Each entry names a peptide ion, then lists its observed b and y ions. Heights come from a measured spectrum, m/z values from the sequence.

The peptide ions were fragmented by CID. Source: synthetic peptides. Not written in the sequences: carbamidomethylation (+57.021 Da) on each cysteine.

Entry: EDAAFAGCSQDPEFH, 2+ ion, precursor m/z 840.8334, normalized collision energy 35
303.145	5	y2
316.114	3	b3
387.151	6	b4
529.241	57	y4
534.219	11	b5
574.227	2	y10^2
605.257	15	b6
644.267	31	y5
647.761	17	y11^2
662.278	6	b7
683.280	8	y12^2
718.799	13	y13^2
772.326	11	y6
822.309	17	b8
859.358	32	y7
909.341	4	b9
1019.389	22	y8
1037.399	12	b10
1076.410	100	y9
1147.447	77	y10
1152.426	40	b11
1294.516	26	y11
1365.553	2	y12
1378.522	3	b13
1525.590	5	b14

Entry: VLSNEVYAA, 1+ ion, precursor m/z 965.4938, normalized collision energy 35
423.224	1	y4
543.277	14	b5
642.346	42	b6
666.309	2	y6
753.341	8	y7
805.409	60	b7
876.446	100	b8

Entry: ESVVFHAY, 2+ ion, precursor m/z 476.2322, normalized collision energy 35
182.081	5	y1
217.082	1	b2
253.118	2	y2
316.150	2	b3
318.661	3	y5^2
368.195	4	y6^2
390.177	17	y3
415.219	2	b4
537.246	100	y4
636.314	32	y5
735.382	4	y6
770.383	3	b7

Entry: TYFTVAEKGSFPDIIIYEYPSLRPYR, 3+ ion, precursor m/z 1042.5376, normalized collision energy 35
412.187	1	b3
435.235	2	y3
444.756	1	y7^2
513.234	2	b4
526.288	4	y8^2
612.303	2	b5
664.830	3	b12^2
672.341	2	y10^2
683.340	1	b6
728.883	2	y11^2
778.885	1	b14^2
785.425	3	y12^2
812.383	2	b7
835.427	2	b15^2
841.967	22	y13^2
888.505	3	y7
891.969	2	b16^2
899.480	3	y14^2
940.477	4	b8
948.007	17	y15^2
973.501	2	b17^2
997.499	5	b9
1021.541	19	y16^2
1051.568	3	y8
1065.057	15	y17^2
1084.531	5	b10
1093.568	100	y18^2
1157.615	45	y19^2
1168.080	1	b20^2
1222.136	28	y20^2
1231.599	3	b11
1257.655	63	y21^2
1268.138	2	b22^2
1307.189	13	y22^2
1328.652	3	b12
1343.674	1	y10
1346.189	2	b23^2
1357.713	7	y23^2
1431.247	4	y24^2
1443.679	3	b13
1682.927	2	y13

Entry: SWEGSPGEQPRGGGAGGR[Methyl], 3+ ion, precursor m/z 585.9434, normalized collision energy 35
246.156	10	y2
274.119	30	b2
399.720	5	y9^2
403.161	11	b3
460.183	2	b4
463.749	6	y10^2
528.271	2	y11^2
547.215	13	b5
556.781	8	y12^2
605.308	100	y13^2
648.824	15	y14^2
677.335	91	y15^2
741.856	76	y16^2

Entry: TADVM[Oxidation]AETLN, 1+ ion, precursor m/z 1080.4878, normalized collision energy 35
534.223	3	b5
547.272	3	y5
605.260	4	b6
694.308	4	y6
734.303	22	b7
793.376	3	y7
835.350	15	b8
908.403	3	y8
948.434	100	b9

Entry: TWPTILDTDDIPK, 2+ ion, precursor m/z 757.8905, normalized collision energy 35
244.166	3	y2
288.134	11	b2
357.250	2	y3
472.277	1	y4
486.235	6	b4
587.304	1	y5
599.319	5	b5
614.327	100	y11^2
688.351	3	y6
707.367	2	y12^2
712.403	4	b6
803.378	8	y7
916.462	13	y8
1029.546	6	y9
1130.594	2	y10
1158.531	2	b10
1227.647	46	y11
1271.615	7	b11

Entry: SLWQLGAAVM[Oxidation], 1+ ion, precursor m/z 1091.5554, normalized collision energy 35
407.196	2	y4
464.217	6	y5
515.261	2	b4
577.301	13	y6
628.345	9	b5
685.367	5	b6
705.360	10	y7
756.404	27	b7
827.441	68	b8
891.439	18	y8
926.509	100	b9

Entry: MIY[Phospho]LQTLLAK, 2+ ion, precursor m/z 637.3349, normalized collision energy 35
218.150	4	y2
245.132	11	b2
273.186	12	y5^2
331.234	10	y3
444.318	6	y4
488.161	25	b3
515.273	6	y8^2
545.366	20	y5
571.815	19	y9^2
601.246	15	b4
673.424	16	y6
729.304	6	b5
786.508	25	y7
830.352	7	b6
943.436	7	b7
1029.538	100	y8
1056.520	6	b8
1127.557	9	b9
1142.622	7	y9